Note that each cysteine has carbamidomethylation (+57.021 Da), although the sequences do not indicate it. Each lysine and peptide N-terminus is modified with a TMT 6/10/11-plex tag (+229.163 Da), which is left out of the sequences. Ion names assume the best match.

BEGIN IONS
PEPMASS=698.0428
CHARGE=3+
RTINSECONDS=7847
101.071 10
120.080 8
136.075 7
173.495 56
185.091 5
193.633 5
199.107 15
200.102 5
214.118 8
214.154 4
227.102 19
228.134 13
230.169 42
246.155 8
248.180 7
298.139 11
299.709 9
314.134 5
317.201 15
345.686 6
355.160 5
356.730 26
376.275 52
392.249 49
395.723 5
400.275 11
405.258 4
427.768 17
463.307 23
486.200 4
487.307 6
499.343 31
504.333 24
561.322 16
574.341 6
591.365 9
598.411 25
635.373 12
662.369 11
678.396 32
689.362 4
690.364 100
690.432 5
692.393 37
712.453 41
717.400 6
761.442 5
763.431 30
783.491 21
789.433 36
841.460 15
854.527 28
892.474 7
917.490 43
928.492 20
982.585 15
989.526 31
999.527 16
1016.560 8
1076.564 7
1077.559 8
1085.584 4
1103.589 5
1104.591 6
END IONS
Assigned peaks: y1+ = 376.28; y2+ = 504.33; y3+ = 635.37; y4+ = 692.39; y5+ = 763.43; y6+ = 892.47; y7+ = 989.53; y8+ = 1076.56; b1+ = 317.20; b3+ = 561.32; b4+ = 690.36; b5+ = 789.43; b6+ = 917.49; b7+ = 1016.56; b8+ = 1103.59; y2-NH3+ = 487.31; b7-NH3+ = 999.53; b8-H2O+ = 1085.58; a4+ = 662.37; a5+ = 761.44; internal SP = 185.09; internal PE-CO = 199.11; internal PE = 227.10; internal VQ = 228.13; internal PEA = 298.14; internal SPE = 314.13; internal PEAG = 355.16; internal PEAGM = 486.20; Q immonium = 101.07; F immonium = 120.08; intact tag = 230.17; y8+ iso1 = 1077.56; b8+ iso1 = 1104.59
Assignment: SPFEVQVSPEAGMQK
Conf.: very strong, 99%
PTMs: only the fixed ones; Molecular formula: C87[13C]8H152N20[15N]2O28S; Calculated mass: 2091.1076 Da; Matched intensity: 54%; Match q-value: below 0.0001; Measured neutral mass: 2091.107 Da; Residues whose order the peaks leave open: P2-F3
Another precursor seems to contribute: AVVVNAAQLASYSQSK, 3+, precursor 698.74. Ions: b2+ = 400.28; y2+ = 463.31; b3+ = 499.34; y3+ = 591.37; b4+ = 598.41; y4+ = 678.40; b5+ = 712.45; b6+ = 783.49; y5+ = 841.46; b7+ = 854.53; y6+ = 928.49; b8+ = 982.59

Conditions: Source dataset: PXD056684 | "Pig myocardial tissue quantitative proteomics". Organism of origin: Sus scrofa domesticus. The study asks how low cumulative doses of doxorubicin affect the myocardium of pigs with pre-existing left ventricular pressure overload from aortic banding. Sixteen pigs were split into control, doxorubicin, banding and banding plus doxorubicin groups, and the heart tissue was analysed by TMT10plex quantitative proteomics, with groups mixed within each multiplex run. Sample details: strain: Large White; material: myocardial tissue. Peptides were produced with trypsin as the protease. Acquisition: HCD on Orbitrap Fusion.